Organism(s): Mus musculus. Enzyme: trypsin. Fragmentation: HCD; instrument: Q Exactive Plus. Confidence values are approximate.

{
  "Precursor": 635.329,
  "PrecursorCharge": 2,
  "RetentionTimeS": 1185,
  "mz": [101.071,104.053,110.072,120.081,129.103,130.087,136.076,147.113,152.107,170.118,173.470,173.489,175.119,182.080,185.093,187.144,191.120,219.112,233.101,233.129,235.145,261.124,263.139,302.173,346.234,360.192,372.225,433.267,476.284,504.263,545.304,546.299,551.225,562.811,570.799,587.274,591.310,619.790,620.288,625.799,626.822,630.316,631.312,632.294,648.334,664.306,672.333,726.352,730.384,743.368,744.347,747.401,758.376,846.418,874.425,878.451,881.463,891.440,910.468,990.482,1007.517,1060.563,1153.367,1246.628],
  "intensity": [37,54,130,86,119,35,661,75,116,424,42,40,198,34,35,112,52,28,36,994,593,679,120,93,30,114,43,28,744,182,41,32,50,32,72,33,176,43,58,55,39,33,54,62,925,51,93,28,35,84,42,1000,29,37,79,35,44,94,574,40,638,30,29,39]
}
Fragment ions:
175.119	y1
476.284	y3
591.310	y4
648.334	y5
747.401	y6
910.468	y7
1007.517	y8
504.263	y8 2+
263.139	b2
360.192	b3
372.225	y2-NH3
630.316	y5-H2O
631.312	y5-NH3
990.482	y8-NH3
235.145	a2
233.129	internal PY-CO
261.124	internal PY
302.173	internal SK[+86.0368]
136.076	imm Y
Rank 1: YVPYVGDSK[+86.0368]R
Confidence: probable
Competing matches: n/a
Modifications: hydroxyisobutyrylation on K9
Calculated mass: 1268.6401 Da
Backbone bonds with an ion: 7 of 9
Protein: Inositol-3-phosphate synthase 1 (Isyna1, Q9JHU9)
Residues: 385-394
Species: Mus musculus
Order taken from the database: Y1-V2, S8-K9